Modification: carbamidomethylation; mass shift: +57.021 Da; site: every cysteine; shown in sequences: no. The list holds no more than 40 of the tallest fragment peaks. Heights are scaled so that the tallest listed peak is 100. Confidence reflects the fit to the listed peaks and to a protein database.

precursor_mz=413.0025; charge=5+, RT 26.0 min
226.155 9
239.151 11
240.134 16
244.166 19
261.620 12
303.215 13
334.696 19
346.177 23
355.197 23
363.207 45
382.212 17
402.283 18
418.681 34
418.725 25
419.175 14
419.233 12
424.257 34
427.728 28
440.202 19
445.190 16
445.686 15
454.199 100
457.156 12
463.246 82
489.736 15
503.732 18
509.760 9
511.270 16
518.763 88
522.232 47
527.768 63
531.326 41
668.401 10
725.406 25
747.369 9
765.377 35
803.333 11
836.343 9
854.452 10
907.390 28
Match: NKHPDEDAVEAEGHEVKR isolated at M+1 [90%]
PTMs: none | Monoisotopic mass: 2058.9719 Da | Intensity explained: 65% | Backbone bonds with an ion: 10 of 17 | Source protein: Serine/threonine-protein phosphatase 4 regulatory subunit 2 (PPP4R2, Q9NY27) | Measured neutral mass: 2059.976 Da (M+1 peak)
Peaks accounted for: b8++ 454.199, y9-H2O++ 518.763, y8++ 463.246, y9++ 527.768, y6++ 363.207, y4 531.326, b7++ 418.681, y7++ 427.728, b8 907.390, y6 725.406, y7-H2O++ 418.725, y5++ 334.696, y3 402.283, b9++ 503.732, b8-H2O++ 445.190, b8-NH3++ 445.686, y2 303.215, internal-PDED 457.156, y7 854.452

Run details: The analysed material came from Homo sapiens. Experimental condition: strain: HCT116; material: cultured cells; health: colorectal cancer; extract: HAMMOC TiO2 phosphopeptide enrichment; method: single-shot label-free LC-MS/MS, Q Exactive; peptide input: 500 µg. Enzyme used for proteolysis: trypsin. Dissociation method: HCD.